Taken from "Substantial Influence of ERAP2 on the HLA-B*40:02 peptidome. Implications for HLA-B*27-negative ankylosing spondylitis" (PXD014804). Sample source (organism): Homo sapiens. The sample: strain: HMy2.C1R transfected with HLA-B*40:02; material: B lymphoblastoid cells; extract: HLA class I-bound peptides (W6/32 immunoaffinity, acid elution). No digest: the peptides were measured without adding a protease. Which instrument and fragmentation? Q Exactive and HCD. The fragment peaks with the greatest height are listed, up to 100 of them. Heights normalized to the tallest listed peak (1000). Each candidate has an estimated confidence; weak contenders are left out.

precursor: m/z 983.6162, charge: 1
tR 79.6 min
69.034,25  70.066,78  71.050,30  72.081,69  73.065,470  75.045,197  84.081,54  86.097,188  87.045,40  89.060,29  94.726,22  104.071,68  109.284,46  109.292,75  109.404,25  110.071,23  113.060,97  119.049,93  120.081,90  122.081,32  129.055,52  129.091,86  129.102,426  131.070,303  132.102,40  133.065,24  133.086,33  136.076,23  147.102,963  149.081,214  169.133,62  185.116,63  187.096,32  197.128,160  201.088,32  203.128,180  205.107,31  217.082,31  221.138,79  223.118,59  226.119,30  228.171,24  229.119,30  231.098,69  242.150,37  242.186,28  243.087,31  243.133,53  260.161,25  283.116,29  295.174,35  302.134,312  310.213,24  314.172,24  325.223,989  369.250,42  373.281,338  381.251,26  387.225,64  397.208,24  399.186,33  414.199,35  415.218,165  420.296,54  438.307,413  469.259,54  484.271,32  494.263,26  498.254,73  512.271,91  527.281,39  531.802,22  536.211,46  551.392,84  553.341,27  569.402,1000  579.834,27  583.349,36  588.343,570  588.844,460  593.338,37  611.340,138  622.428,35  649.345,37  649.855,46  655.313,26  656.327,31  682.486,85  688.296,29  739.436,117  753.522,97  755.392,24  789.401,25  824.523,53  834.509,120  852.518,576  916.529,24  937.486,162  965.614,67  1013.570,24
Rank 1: TEALPVKLI [near certain, 99%]
PTMs: none | Elemental formula: C46H82N10O13 | Explained intensity: 44% | Bond coverage: 7 of 8 | Protein: Ribonucleoside-diphosphate reductase subunit M2 (RRM2, P31350) | Taxon: Homo sapiens | Measured neutral mass: 982.609 Da | Order taken from the database: T1-E2
What each peak is: Imm-P at 70.066, Imm-V at 72.081, Imm-K-NH3 at 84.081, Imm-L/I at 86.097, y1 at 132.102, b2 at 231.098, b3 at 302.134, internal LPV at 310.213, internal EAL at 314.172, internal PVK at 325.223, y3 at 373.281, internal ALPV at 381.251, a4 at 387.225, b4-H2O at 397.208, b4 at 415.218, internal LPVK at 438.307, b5-H2O at 494.263, b5 at 512.271, y5 at 569.402, a6 at 583.349, b6 at 611.340, y6 at 682.486, b7 at 739.436, y7 at 753.522, a8 at 824.523, b8-H2O at 834.509, b8 at 852.518